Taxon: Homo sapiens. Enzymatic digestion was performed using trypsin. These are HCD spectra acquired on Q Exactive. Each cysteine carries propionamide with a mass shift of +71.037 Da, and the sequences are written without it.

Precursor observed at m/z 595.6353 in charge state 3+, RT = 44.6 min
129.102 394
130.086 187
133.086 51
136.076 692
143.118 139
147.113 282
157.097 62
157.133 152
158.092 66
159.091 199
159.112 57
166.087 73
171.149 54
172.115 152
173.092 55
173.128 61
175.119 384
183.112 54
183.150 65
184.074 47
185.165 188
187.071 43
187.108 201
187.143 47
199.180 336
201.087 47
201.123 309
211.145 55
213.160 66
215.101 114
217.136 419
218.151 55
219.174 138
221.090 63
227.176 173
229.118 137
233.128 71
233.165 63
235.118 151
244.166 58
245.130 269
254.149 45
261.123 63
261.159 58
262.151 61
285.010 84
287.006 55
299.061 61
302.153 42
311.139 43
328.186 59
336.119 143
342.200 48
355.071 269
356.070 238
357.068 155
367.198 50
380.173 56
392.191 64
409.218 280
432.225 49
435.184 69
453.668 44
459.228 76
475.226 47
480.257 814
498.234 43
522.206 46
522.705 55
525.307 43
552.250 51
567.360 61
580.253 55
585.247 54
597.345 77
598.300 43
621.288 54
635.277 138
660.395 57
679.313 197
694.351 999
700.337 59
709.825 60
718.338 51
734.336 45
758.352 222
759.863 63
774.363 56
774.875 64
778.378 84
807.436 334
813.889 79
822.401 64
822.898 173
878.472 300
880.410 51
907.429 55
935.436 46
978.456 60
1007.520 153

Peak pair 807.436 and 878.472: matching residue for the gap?
A difference of 71.036 is observed; it matches alanine (A), residue mass 71.037.

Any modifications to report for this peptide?
Nope.

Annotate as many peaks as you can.
175.119 y1+ +R | 262.151 y2+ +S | 409.218 y3+ +F | 480.257 y4+ +A | 694.351 y6+ +VD | 807.436 y7+ +L | 878.472 y8+ +A | 1007.520 y9+ +E | 245.130 b2+ +ML | 459.228 b4+ +VD | 679.313 b6+ +YG | 778.378 b7+ +V | 907.429 b8+ +E | 978.456 b9+ +A | 158.092 y1-NH3+ | 392.191 y3-NH3+ | 217.136 a2+ | 129.102 int(GV-CO) | 157.097 int(GV) | 173.092 int(EA-CO) | 185.165 int(LV-CO) | 187.071 int(DA) | 187.108 int(VD-CO) | 201.087 int(EA) | 201.123 int(VE-CO) | 213.160 int(LV) | 215.101 int(VD) | 221.090 int(YG) | 229.118 int(VE) | 328.186 int(LVD) | 336.119 int(DYG) | 435.184 int(VDYG) | 136.076 imm(Y)

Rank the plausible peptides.
MLVDYGVEALVDAFSR [confident, 99%]

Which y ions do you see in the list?
y1, y2, y3, y4, y6, y7, y8 and y9.

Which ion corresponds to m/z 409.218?
It is y3+ at m/z 409.218: the last 3 residues (FSR), charge 1+.